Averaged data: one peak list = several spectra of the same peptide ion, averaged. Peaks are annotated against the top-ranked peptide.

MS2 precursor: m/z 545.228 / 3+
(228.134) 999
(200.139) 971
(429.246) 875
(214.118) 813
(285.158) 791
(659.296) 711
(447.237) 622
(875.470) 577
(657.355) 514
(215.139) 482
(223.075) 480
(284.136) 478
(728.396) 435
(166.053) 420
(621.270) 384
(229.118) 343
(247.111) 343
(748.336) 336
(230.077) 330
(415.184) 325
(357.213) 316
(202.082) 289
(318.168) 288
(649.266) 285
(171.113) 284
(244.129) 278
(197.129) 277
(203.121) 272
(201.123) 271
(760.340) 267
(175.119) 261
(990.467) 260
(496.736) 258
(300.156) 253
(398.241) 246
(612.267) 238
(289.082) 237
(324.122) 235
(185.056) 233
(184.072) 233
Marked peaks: a2 (202.082); b2 (230.077); y2 (284.136); y10-H2O^2 (612.267); y10^2 (621.270); y5 (659.296); y6 (760.340)
Candidates, best first:
1) NDYDQTHTPMFHQ - 90%
Theoretical neutral mass: 1632.6627 Da

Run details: Species sampled: Escherichia coli. Acquired with HCD fragmentation.